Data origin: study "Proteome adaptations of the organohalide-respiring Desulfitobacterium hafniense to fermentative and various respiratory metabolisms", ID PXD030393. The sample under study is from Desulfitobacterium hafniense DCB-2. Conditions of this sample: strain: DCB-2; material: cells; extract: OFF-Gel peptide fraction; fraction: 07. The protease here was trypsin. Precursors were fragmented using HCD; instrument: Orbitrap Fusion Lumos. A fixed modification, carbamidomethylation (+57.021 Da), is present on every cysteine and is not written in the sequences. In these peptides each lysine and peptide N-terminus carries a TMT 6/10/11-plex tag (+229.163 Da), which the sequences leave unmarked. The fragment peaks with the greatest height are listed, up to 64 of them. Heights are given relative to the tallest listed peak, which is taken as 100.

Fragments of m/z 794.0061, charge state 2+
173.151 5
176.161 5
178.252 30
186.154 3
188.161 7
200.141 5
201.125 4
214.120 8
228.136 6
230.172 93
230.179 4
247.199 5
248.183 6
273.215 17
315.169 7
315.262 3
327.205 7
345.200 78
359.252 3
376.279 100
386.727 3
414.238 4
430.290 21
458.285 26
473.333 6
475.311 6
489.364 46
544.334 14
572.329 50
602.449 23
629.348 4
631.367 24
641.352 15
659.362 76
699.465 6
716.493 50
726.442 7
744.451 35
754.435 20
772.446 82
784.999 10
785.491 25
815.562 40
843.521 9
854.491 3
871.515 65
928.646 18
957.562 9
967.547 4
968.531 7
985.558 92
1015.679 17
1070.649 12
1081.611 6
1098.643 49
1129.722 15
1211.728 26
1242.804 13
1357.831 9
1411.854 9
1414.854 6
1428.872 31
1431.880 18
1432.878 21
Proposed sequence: DLNSLVNLIK, 99%
Error: +10.6 ppm
Bonds covered: 9 of 9
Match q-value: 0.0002
Protein: AAA ATPase central domain protein (Dhaf_3309, B8G2H7)
Protein positions: 369-378
Taxon: Desulfitobacterium hafniense
Residues whose order the peaks leave open: none
Fragment matches:
376.279,y1
489.364,y2
602.449,y3
716.493,y4
815.562,y5
928.646,y6
1015.679,y7
1129.722,y8
1242.804,y9
345.200,b1
458.285,b2
572.329,b3
659.362,b4
772.446,b5
871.515,b6
985.558,b7
1098.643,b8
1211.728,b9
359.252,y1-NH3
699.465,y4-NH3
641.352,b4-H2O
754.435,b5-H2O
854.491,b6-NH3
967.547,b7-H2O
968.531,b7-NH3
1081.611,b8-NH3
430.290,a2
544.334,a3
631.367,a4
744.451,a5
843.521,a6
957.562,a7
1070.649,a8
784.999,parent-H2O²⁺
785.491,parent-NH3²⁺
200.141,int LN-CO
201.125,int SL
214.120,int VN
228.136,int LN
315.169,int LNS
327.205,int LVN
414.238,int NSLV
230.172,whole tag